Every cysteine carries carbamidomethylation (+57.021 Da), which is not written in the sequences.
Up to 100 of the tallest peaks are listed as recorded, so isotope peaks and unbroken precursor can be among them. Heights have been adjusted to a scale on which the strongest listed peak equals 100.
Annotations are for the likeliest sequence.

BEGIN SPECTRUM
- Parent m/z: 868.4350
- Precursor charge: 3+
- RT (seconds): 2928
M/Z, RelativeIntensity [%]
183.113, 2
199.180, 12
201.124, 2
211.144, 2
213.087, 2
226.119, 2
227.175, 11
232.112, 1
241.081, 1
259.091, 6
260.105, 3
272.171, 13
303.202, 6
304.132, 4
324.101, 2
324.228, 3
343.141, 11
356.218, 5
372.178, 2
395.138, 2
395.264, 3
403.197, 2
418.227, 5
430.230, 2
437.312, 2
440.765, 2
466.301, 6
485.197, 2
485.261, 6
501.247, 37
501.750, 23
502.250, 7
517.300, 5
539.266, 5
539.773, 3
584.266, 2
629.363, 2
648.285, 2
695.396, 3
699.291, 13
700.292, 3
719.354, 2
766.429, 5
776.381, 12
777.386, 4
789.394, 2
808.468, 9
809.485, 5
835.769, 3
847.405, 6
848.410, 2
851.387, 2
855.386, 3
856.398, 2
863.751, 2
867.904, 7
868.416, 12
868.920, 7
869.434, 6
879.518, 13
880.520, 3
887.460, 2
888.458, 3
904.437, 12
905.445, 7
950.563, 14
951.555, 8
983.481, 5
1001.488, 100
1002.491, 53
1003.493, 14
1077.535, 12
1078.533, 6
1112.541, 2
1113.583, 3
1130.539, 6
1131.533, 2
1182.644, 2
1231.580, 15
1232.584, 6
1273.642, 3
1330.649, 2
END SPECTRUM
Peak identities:
y3 +GVK 303.202
y4 +N[+0.9840] 418.227
y5 +V 517.300
y7 +SD 719.354
y8 +G 776.381
y9 +A 847.405
y10 +G 904.437
y11 +P 1001.488
y11^2 501.247
y12 +E 1130.539
y13 +T 1231.580
y14 +V 1330.649
b2 +LI 227.175
b3 +E 356.218
b4 +E 485.261
b6 +PL 695.396
b7 +L 808.468
b8 +A 879.518
b9 +A 950.563
b11 +YC 1273.642
y11-18 983.481
a2 199.180
internal VT-18 183.113
internal VT 201.124
internal PL 211.144
internal PGA 226.119
internal CV-28 232.112
internal EE-18 241.081
internal EE 259.091
internal CV 260.105
internal YC 324.101
internal PLL 324.228
internal IEE 372.178
internal AYC 395.138
internal PLLA 395.264
internal PLLAA 466.301
internal PGAGSD 485.197
internal PLLAAY 629.363
y11^2 M+1 501.750
y11^2 M+2 502.250
y8 M+1 777.386
y9 M+1 848.410
b8 M+1 880.520
y10 M+1 905.445
y11 M+1 1002.491
y11 M+2 1003.493
y12 M+1 1131.533
y13 M+1 1232.584
Peptide candidates:
  LIEEPLLAAYCVTEPGAGSDVN[+0.9840]GVK	very high, 99%
Modified residues: deamidation on N22
Elemental formula: C114H183N27O40S
Calculated mass: 2602.2836 Da
Precursor error: -0.2 ppm
Intensity explained: 74%
Bond coverage: 18 of 24
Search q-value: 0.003
Organism: Nezara viridula
Observed mass: 2602.283 Da
Order not shown by the fragments: P5-L6, Y10-C11, S19-D20, G23-K25

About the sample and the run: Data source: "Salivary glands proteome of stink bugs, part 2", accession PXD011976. The biological material was derived from Nezara viridula. Experimental condition: material: salivary glands; sex and stage: mature female; extract: soluble protein extract, trypsin digest. Enzyme: trypsin. The mass spectrometer was Q Exactive Plus.